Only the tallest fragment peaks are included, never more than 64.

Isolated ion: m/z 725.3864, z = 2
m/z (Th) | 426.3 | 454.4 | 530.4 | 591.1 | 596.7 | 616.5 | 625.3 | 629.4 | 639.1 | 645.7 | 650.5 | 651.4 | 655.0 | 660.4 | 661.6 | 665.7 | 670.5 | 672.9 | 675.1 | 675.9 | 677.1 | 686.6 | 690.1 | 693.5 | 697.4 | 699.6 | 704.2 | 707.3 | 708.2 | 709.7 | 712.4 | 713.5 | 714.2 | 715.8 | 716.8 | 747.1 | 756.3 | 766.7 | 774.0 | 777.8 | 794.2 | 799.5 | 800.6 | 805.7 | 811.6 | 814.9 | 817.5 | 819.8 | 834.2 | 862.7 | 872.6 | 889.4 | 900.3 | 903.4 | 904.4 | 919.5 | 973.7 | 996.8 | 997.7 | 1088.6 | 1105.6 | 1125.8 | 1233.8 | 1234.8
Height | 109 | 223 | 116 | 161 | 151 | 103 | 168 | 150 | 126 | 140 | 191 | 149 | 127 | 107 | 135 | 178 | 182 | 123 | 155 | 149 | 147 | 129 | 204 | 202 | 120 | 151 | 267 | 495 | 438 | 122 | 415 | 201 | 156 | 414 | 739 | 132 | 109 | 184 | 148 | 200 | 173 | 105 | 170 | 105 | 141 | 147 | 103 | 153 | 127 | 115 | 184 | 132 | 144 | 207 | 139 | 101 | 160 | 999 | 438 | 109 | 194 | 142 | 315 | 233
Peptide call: GPGLEPVGNVANKPT 0.99
Elemental formula: C63H104N18O21; Calculated monoisotopic mass: 1448.7623 Da; Mass error: -2.8 ppm; Explained intensity: 38%; Backbone bonds with an ion: 8 of 14; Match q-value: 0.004; Observed mass: 1448.758 Da; Order not fixed by the main ion series: G1-L4, P6-V7, A11-N12, P14-T15
Assigned peaks: 426.3 -> a5, 454.4 -> b5, 530.4 -> y5, 629.4 -> y6, 650.5 -> b7, 707.3 -> b8, 716.8 -> prec-H2O 2+, 800.6 -> y8, 973.7 -> b11-H2O, 996.8 -> y10, 997.7 -> y10 isotope, 1088.6 -> b12-NH3, 1105.6 -> b12, 1125.8 -> y11, 1233.8 -> b13, 1234.8 -> b13 isotope

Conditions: The specimen is from Homo sapiens. Digestion was done with trypsin. Fragmentation was carried out by CID, with LTQ Orbitrap Velos as the instrument. The fragment scans are low resolution (about ±0.5 m/z).